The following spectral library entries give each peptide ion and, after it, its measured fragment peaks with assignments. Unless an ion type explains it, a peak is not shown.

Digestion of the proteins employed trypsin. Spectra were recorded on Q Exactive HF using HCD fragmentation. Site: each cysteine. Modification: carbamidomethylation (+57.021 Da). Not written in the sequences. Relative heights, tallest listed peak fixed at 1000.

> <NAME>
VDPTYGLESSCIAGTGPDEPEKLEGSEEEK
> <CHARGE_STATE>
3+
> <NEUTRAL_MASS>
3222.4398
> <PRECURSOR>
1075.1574
m/e|rel_int|label
181.096|371|int PT-H2O
187.106|258|a(2)
199.106|499|int PT
258.143|243|y(2)-H2O
276.152|246|y(2)
395.191|295|b(4)-H2O
637.803|273|y(11)^2
661.312|254|int PTYGLE
678.294|571|y(6)
807.332|291|y(7)
808.346|283|y(14)^2
915.909|570|y(17)^2
920.414|331|y(8)
951.422|270|y(18)^2
1003.779|713|y(28)^3
1007.970|244|y(19)^2
1048.515|303|y(9)
1131.492|316|y(21)^2
1175.022|804|y(22)^2
1239.532|525|y(23)^2
1240.045|898|y(23)^2 13C
1274.593|477|y(11)
1296.075|241|y(24)^2
1324.595|835|y(25)^2
1406.111|471|y(26)^2
1406.611|1000|y(26)^2 13C
1615.724|345|y(14)
1672.740|272|y(15)
Confidence: 99%